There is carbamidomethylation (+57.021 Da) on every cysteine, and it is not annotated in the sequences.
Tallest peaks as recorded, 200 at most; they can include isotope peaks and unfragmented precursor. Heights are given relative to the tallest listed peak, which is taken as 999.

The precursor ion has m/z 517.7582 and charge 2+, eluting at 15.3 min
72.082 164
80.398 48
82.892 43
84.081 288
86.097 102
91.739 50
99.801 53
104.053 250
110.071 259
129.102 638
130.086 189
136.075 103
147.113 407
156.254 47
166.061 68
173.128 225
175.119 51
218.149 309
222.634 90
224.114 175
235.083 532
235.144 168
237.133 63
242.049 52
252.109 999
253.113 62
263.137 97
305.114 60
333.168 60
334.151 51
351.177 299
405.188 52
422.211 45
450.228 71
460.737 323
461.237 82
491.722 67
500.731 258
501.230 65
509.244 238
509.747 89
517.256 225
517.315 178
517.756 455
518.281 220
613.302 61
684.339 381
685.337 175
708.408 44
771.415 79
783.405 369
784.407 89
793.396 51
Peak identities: y1 at 147.113; y2 at 218.149; y5 at 613.302; y6 at 684.339; y7 at 783.405; y8 2+ at 460.737; b2 at 252.109; b3 at 351.177; b4 at 422.211; y1-H2O at 129.102; y1-NH3 at 130.086; b2-NH3 at 235.083; b3-H2O at 333.168; b3-NH3 at 334.151; b4-NH3 at 405.188; a2 at 224.114; precursor-NH3 2+ at 509.244; precursor 2+ at 517.756; internal HV at 237.133; immonium V at 72.082; immonium K-NH3 at 84.081; immonium M at 104.053; immonium H at 110.071; immonium Y at 136.075; b2 13C at 253.113; y8 2+ 13C at 461.237; precursor-NH3 2+ 13C at 509.747; y6 13C at 685.337; y7 13C at 784.407
Potential peptides:
1. NHVAYTMAK [0.99]
Modified residues: none | Elemental formula: C45H71N13O13S | Calculated mass: 1033.5015 Da | Cleavages seen: 6 of 8 | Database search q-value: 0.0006 | Organism: Psylliodes chrysocephalus | Observed mass: 1033.502 Da

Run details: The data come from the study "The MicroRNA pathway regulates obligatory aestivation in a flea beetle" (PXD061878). The sample was prepared from Psylliodes chrysocephalus. Experimental condition: material: whole body, adult females (pool of 4). The digestion used trypsin. Acquisition: HCD on Q Exactive.